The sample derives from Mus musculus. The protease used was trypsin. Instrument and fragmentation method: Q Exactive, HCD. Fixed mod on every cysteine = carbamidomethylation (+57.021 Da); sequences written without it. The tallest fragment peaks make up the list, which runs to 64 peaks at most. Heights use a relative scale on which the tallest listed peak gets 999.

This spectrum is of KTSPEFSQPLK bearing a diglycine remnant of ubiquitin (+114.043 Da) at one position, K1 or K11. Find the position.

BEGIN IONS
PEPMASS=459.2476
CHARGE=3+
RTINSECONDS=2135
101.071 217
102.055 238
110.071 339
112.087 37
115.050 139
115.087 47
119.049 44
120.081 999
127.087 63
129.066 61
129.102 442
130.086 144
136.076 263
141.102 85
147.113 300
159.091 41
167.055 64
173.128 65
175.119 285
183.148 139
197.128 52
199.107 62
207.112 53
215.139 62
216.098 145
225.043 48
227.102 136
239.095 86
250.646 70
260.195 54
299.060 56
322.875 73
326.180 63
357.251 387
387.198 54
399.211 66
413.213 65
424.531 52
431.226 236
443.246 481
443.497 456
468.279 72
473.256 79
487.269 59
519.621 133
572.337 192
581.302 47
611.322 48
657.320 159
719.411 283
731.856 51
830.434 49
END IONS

It is on K1, making the peptide K[+114.0429]TSPEFSQPLK. The evidence from y1 at 147.113, y3 at 357.251 and y6 at 719.411 fits K1 and not K11.

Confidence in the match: 0.95
Assigned peaks: immonium Q (101.071), immonium E (102.055), immonium F (120.081), y1-H2O (129.102), y1-NH3 (130.086), y1 (147.113), b3-H2O^2+ (207.112), y2 (260.195), b2-H2O (326.180), y3 (357.251), b3-H2O (413.213), b3 (431.226), y4-NH3 (468.279), y8^2+ (473.256), y5 (572.337), b5 (657.320), y6 (719.411), y7-H2O (830.434)